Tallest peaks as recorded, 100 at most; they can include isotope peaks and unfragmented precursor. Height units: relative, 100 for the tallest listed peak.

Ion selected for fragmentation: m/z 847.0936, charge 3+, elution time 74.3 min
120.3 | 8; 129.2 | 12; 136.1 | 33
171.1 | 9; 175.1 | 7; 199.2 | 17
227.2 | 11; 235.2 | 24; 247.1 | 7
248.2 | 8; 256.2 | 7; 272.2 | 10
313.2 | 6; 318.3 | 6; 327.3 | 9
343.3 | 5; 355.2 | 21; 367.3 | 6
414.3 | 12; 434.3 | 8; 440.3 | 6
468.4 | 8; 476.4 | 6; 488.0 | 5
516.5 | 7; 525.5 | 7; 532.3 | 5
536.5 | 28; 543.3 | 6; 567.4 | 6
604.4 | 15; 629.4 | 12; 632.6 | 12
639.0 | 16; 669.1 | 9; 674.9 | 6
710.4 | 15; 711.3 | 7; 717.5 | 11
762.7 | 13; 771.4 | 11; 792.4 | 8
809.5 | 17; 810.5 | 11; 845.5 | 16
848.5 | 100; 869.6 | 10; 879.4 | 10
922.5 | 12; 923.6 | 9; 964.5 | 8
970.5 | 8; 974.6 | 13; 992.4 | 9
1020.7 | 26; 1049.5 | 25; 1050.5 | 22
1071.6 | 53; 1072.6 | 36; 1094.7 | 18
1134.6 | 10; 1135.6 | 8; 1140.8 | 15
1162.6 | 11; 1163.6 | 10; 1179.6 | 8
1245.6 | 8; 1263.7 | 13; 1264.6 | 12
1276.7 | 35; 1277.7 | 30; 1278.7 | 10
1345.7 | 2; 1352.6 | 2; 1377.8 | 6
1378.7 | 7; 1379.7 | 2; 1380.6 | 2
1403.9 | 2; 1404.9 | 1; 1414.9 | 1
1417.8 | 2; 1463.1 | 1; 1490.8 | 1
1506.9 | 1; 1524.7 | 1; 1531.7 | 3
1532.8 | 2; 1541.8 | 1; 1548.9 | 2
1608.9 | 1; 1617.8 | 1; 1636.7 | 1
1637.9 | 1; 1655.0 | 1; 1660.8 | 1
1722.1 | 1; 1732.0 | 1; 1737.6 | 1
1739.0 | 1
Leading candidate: ARDGNDYSLGLTPTGVLVFEGETK - 0.99
PTMs: none
Calculated monoisotopic mass: 2538.2602 Da
Precursor mass error: -0.5 ppm
Matched intensity: 39%
Source protein: Band 4.1-like protein 5 (Epb41l5, Q8BGS1)
Fragment matches: 120.3 imm F, 129.2 y1-H2O, 136.1 imm Y, 248.2 y2, 343.3 b3, 434.3 y4, 440.3 b8^2, 525.5 b10^2, 629.4 b6, 632.6 b12^2, 639.0 y12^2, 710.4 y6, 711.3 y6 13C, 792.4 b7, 809.5 y7, 810.5 y7 13C, 879.4 b8, 922.5 y8, 923.6 y8 13C, 964.5 a9, 974.6 b9-H2O, 992.4 b9, 1049.5 b10, 1134.6 a11, 1162.6 b11, 1163.6 b11 13C, 1179.6 y11, 1245.6 b12-H2O, 1263.7 b12, 1264.6 b12 13C, 1276.7 y12, 1277.7 y12 13C, 1377.8 y13, 1490.8 y14, 1617.8 b16

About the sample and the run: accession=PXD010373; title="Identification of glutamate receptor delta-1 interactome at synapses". Material from Mus musculus was analysed. Conditions of this sample: strain: Swiss; material: brain synaptic membrane fraction; time: postnatal day 15; extract: immunoprecipitation, on-bead tryptic digest. Digestion protease: trypsin. Spectra from Orbitrap Fusion Lumos, fragmentation method HCD. Fragments were measured at unit resolution, so match them within 0.5 m/z.